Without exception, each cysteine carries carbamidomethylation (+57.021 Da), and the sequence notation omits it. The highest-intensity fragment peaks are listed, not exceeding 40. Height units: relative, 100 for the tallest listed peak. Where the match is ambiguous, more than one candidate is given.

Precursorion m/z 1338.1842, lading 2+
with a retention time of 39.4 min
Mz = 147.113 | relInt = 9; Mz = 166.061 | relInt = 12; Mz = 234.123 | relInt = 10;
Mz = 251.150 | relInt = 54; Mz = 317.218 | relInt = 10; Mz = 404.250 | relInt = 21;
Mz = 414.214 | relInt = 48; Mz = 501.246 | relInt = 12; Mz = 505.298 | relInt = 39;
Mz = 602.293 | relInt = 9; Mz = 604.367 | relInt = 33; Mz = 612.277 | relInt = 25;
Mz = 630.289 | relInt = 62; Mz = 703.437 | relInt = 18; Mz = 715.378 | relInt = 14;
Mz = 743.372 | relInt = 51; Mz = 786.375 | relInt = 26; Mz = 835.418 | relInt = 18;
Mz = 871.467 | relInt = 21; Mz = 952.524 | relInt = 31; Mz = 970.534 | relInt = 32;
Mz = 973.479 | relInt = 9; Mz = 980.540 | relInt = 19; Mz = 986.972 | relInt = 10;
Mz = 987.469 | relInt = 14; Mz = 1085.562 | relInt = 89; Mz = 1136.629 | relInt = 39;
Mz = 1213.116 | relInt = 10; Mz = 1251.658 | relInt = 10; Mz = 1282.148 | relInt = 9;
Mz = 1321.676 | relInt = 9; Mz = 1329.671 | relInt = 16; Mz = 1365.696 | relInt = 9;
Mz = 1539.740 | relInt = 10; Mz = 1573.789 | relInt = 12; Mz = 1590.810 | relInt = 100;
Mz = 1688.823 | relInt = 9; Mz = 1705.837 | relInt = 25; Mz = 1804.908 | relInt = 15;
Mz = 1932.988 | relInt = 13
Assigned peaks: {"y1 +K": 147.113, "y3 +GL": 317.218, "y4 +S": 404.250, "y5 +T": 505.298, "y6 +V": 604.367, "y7 +V": 703.437, "y9 +NY": 980.540, "y11 +GV": 1136.629, "y12 +D": 1251.658, "y13 +N": 1365.696, "y15 +PQ": 1590.810, "y16 +D": 1705.837, "y17 +V": 1804.908, "y18 +K": 1932.988, "y22^2": 1213.116, "b2 +IH": 251.150, "b3 +Y": 414.214, "b4 +S": 501.246, "b5 +E": 630.289, "b6 +I": 743.372, "b7 +K": 871.467, "b8 +V": 970.534, "b9 +D": 1085.562, "b13": 1539.740, "b17^2": 986.972, "y15-NH3": 1573.789, "y16-NH3": 1688.823, "b5-H2O": 612.277, "b8-H2O": 952.524, "a5": 602.293, "a6": 715.378, "precursor-NH3^2": 1329.671, "b17^2 isotope": 987.469}
Candidate: IHYSEIKVDPQNDGVNYVVTSGLK [0.99]
PTMs: none
Chemical formula: C119H187N31O39
Intensity explained: 91%
Bond coverage: 18 of 23
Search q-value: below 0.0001
Observed mass: 2674.354 Da
Order not fixed by the main ion series: I1-H2, P10-Q11, G14-V15, N16-Y17, G22-L23

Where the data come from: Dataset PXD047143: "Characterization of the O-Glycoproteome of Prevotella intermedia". Sample origin: Prevotella intermedia ATCC 25611 = DSM 20706. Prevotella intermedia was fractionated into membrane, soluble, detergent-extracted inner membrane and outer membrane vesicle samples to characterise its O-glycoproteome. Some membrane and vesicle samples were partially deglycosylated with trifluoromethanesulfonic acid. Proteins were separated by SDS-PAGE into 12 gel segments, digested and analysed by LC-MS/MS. Proteins were subjected to digestion with trypsin. Instrument: Orbitrap Fusion Lumos.